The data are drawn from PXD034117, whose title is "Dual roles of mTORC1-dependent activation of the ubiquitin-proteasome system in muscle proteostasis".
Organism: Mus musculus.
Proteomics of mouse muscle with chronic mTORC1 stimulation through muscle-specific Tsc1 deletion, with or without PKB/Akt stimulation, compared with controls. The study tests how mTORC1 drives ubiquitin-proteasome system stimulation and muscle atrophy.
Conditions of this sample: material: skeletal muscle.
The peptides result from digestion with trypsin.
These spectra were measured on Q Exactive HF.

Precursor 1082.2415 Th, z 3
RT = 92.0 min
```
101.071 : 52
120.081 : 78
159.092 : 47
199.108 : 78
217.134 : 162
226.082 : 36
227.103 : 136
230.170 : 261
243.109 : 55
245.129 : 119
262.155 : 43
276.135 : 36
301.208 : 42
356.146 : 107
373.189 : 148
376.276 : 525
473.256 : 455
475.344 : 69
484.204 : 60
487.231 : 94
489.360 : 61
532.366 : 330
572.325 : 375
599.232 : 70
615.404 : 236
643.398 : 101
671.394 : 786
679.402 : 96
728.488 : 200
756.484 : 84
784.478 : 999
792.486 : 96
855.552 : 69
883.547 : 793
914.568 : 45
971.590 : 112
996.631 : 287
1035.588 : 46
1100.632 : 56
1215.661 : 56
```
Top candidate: (tmt)-AGDVVLVIPFQNPEEQDEGWLM(ox)GVK(tmt) 0.99
Mods: a TMT 6/10/11-plex tag on the N-terminus, oxidation on M22 and a TMT 6/10/11-plex tag on K25
Mass error: +4.2 ppm
Cleavages seen: 13 of 24
Labelled peaks:
* 784.478 = b6
* 883.547 = b7
* 671.394 = b5
* 376.276 = y1
* 473.256 = b3
* 572.325 = b4
* 532.366 = y3
* 996.631 = b8
* 230.170 = cleaved tag
* 615.404 = y4-CH4SO
* 728.488 = y5-CH4SO
* 217.134 = int PF-CO
* 373.189 = int PFQ
* 227.103 = int PE
* 245.129 = int PF
* 971.590 = y7-CH4SO
* 356.146 = int PEE
* 643.398 = a5
* 792.486 = y5
* 679.402 = y4
* 487.231 = int PFQN
* 756.484 = a6
* 120.081 = F immonium
* 199.108 = int PE-CO
* 599.232 = int PEEQD
* 475.344 = y2
* 855.552 = a7
* 484.204 = int PEEQ
* 1100.632 = y8-CH4SO
* 1215.661 = y9-CH4SO
* 243.109 = int QN
* 101.071 = Q immonium
* 159.092 = W immonium
* 1035.588 = y7
* 914.568 = y6-CH4SO
* 301.208 = b1
* 276.135 = int FQ